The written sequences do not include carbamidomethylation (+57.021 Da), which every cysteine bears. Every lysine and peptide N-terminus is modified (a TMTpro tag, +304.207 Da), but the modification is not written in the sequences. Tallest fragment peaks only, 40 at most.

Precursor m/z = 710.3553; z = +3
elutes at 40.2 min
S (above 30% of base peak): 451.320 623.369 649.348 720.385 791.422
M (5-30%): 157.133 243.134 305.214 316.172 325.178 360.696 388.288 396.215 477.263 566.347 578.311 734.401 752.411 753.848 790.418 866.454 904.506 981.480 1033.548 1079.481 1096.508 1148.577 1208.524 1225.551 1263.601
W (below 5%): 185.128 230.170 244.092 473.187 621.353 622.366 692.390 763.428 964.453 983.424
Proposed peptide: GDTAAALEDDNEGDK
ID confidence: almost certain
Other contenders: n/a
Mods: only the fixed ones
Molecular formula: C75[13C]14H143N19[15N]4O36
Precursor mass error: +1.1 ppm
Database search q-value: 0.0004
Species: Mus musculus
Annotation: 451.32: y1+, 566.35: y2+, 623.37: y3+, 752.41: y4+, 866.45: y5+, 981.48: y6+, 1096.51: y7+, 1225.55: y8+, 477.26: b2+, 578.31: b3+, 649.35: b4+, 720.39: b5+, 791.42: b6+, 904.51: b7+, 1033.55: b8+, 1148.58: b9+, 1263.60: b10+, 734.40: y4-H2O+, 964.45: y6-NH3+, 1079.48: y7-NH3+, 1208.52: y8-NH3+, 621.35: a4+, 692.39: a5+, 763.43: a6+, 157.13: int(AL-CO), 185.13: int(AL), 243.13: int(LE), 244.09: int(NE), 473.19: int(LEDD), 305.21: cleaved tag

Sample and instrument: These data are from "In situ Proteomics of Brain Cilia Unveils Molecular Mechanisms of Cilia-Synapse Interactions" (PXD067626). Sample from Mus musculus. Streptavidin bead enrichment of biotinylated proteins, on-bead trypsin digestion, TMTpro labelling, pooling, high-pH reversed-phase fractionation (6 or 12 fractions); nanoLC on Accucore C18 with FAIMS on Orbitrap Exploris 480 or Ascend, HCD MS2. Conditions of this sample: extract: streptavidin-enriched biotinylated proteins; fraction: fraction 1. Protein digestion was performed with trypsin. Ions fragmented via HCD.